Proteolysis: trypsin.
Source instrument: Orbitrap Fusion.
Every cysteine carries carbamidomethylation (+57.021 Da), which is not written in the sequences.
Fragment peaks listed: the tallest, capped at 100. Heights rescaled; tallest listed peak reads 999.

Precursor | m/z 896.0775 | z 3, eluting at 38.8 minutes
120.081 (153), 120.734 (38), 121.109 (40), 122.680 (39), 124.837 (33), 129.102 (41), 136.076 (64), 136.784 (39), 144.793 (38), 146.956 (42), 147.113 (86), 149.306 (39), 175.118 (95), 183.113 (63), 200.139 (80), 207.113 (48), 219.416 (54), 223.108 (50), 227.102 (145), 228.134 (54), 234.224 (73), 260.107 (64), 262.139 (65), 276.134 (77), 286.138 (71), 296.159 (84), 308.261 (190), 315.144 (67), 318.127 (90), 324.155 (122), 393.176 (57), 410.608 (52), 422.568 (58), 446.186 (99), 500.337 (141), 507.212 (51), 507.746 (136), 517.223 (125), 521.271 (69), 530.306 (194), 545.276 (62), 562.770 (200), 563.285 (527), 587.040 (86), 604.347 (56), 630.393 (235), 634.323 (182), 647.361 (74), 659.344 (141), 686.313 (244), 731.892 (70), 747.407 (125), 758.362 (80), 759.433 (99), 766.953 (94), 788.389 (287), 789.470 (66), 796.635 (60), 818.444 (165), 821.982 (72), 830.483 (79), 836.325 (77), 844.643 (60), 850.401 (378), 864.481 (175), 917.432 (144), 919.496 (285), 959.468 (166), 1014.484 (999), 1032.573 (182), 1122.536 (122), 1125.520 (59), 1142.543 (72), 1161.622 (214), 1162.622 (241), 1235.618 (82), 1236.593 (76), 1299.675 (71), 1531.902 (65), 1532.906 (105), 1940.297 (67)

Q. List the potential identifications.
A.
  MWQALQDNPPESFQPEEEGGVAAR: almost certain, 99%

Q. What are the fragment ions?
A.
- y(10), 1014.484
- y(16) 2+, 850.401
- y(8), 788.389
- PPESFQ internal, 686.313
- y(11)-H2O 2+, 562.770
- y(6), 530.306
- Imm-F, 120.081
- y(9), 917.432
- y(7), 659.344
- y(10) 2+, 507.746
- b(4), 517.223
- PPE internal, 324.155
- b(3), 446.186
- y(1), 175.118
- b(2), 318.127
- b(6), 758.362
- y(11), 1142.543
- y(11)-NH3, 1125.520
- GVA internal, 228.134

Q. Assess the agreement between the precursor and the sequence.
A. m/z calculated: 896.0783. Resulting error: -0.8 ppm.

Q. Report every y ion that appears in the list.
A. y1, y6, y7, y8, y9, y10, y11 and y16.